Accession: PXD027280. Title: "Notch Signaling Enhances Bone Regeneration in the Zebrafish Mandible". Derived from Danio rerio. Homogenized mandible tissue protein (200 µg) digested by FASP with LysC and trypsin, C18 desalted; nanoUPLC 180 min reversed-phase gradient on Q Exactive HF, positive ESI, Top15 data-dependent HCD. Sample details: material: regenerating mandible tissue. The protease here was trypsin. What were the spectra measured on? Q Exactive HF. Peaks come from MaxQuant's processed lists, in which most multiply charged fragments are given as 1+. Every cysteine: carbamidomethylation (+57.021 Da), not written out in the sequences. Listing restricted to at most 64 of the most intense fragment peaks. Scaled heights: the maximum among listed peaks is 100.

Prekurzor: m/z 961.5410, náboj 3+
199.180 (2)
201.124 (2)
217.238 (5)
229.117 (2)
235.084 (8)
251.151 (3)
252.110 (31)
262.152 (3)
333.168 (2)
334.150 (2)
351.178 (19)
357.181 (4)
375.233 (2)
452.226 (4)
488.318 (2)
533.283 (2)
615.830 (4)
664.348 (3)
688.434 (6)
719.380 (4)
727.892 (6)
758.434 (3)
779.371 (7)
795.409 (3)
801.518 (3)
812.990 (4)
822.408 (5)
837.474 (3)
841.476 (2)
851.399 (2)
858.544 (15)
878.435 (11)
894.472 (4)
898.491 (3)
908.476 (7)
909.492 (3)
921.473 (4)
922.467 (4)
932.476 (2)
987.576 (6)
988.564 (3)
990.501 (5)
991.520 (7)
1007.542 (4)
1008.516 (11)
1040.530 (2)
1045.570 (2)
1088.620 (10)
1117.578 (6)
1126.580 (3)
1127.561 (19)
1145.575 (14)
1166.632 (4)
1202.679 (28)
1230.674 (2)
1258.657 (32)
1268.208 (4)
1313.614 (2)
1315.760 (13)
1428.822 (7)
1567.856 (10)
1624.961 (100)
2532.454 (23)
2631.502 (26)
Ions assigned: y2 +SR 262.152; y3 +L 375.233; y4 +I 488.318; y6 +SI 688.434; y7 +I 801.518; y8 +G 858.544; y9 +E 987.576; y10 +T 1088.620; y11 +N 1202.679; y12 +L 1315.760; y13 +I 1428.822; y15 +PV 1624.961; y15++ 812.990; y24 2532.454; y25 +V 2631.502; b2 +NH 252.110; b3 +V 351.178; b4 +T 452.226; b8 822.408; b9 +V 921.473; b10 +S 1008.516; b11 +H 1145.575; b12 +L 1258.657; b14++ +PV 727.892; b15 +I 1567.856; b2-NH3 235.084; b3-H2O 333.168; b3-NH3 334.150; b5-H2O 533.283; b10-H2O 990.501; b11-H2O 1127.561; b14-NH3++ 719.380; a11 1117.578; int(VT) 201.124; int(HL) 251.151
Possible identities:
#1 NHVTVDGVVSHLPVILNTEGISIILSR | confident
Mods: none; Bond coverage: 19 of 26; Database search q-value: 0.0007; Measured neutral mass: 2881.601 Da; Residues the ladder does not order: N1-H2, V5-V8, P13-V14, S22-I23, S26-R27